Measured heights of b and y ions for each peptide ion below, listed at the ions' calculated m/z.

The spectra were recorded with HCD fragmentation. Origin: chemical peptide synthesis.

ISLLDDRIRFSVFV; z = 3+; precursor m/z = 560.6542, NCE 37
118.086 = 10% <y1>
201.123 = 15% <b2>
265.155 = 17% <y2>
512.309 = 15% <y8^2+>
569.822 = 38% <y9^2+>
627.336 = 7% <y10^2+>
658.870 = 12% <b11^2+>
683.878 = 16% <y11^2+>
708.404 = 4% <b12^2+>
740.420 = 40% <y12^2+>
783.936 = 100% <y13^2+>

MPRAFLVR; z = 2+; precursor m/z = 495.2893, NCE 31
175.119 = 100% <y1>
229.101 = 2% <b2>
274.187 = 5% <y2>
302.157 = 2% <b5^2+>
358.699 = 5% <b6^2+>
381.243 = 18% <y6^2+>
385.202 = 8% <b3>
387.271 = 6% <y3>
408.233 = 3% <b7^2+>
429.769 = 17% <y7^2+>
456.239 = 3% <b4>
534.340 = 11% <y4>
603.307 = 13% <b5>
605.377 = 31% <y5>
716.391 = 47% <b6>
815.460 = 48% <b7>

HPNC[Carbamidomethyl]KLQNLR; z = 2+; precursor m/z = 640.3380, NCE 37
175.119 = 49% <y1>
235.119 = 100% <b2>
466.261 = 14% <y7^2+>
523.282 = 24% <y8^2+>
530.305 = 33% <y4>
571.809 = 43% <y9^2+>
643.389 = 56% <y5>
771.484 = 26% <y6>
931.514 = 85% <y7>
1045.557 = 80% <y8>
1142.610 = 89% <y9>

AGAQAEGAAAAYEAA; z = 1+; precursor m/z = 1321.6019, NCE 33
200.103 = 85% <b3>
328.162 = 77% <b4>
399.199 = 46% <b5>
528.241 = 49% <b6>
585.263 = 23% <b7>
656.300 = 81% <b8>
727.337 = 100% <b9>
798.374 = 52% <b10>

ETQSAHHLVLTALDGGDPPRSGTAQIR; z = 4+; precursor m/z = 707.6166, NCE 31
175.119 = 7% <y1>
329.189 = 3% <y9^3+>
396.175 = 1% <b7^2+>
430.226 = 2% <b12^3+>
452.717 = 7% <b8^2+>
502.251 = 8% <b9^2+>
525.271 = 1% <b15^3+>
541.807 = 100% <y10^2+>
558.793 = 4% <b10^2+>
571.296 = 1% <y17^3+>
609.317 = 4% <b11^2+>
627.831 = 1% <y12^2+>
644.836 = 3% <b12^2+>
654.284 = 2% <b6>
656.342 = 17% <y13^2+>
699.355 = 7% <b20^3+>
701.378 = 2% <b13^2+>
713.855 = 22% <y14^2+>
770.397 = 12% <y15^2+>
791.343 = 4% <b7>
805.916 = 10% <y16^2+>
823.770 = 2% <y24^3+>
856.440 = 11% <y17^2+>
873.426 = 2% <b17^2+>
904.427 = 4% <b8>
912.982 = 5% <y18^2+>
962.516 = 3% <y19^2+>
1003.496 = 3% <b9>

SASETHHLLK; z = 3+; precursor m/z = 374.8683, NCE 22
147.113 = 9% <y1>
159.076 = 18% <b2>
255.674 = 2% <y4^2+>
260.197 = 3% <y2>
324.203 = 1% <y5^2+>
373.281 = 2% <y3>
374.727 = 12% <y6^2+>
432.204 = 1% <b8^2+>
439.248 = 3% <y7^2+>
482.764 = 100% <y8^2+>
488.746 = 1% <b9^2+>
510.340 = 4% <y4>
518.283 = 21% <y9^2+>
647.399 = 3% <y5>
748.446 = 4% <y6>
877.489 = 1% <y7>

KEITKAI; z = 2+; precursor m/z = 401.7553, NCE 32
132.102 = 100% <y1>
203.139 = 45% <y2>
258.145 = 14% <b2>
331.234 = 59% <y3>
336.208 = 8% <b6^2+>
371.229 = 11% <b3>
432.282 = 49% <y4>
472.277 = 25% <b4>
545.366 = 38% <y5>
600.372 = 18% <b5>
674.408 = 55% <y6>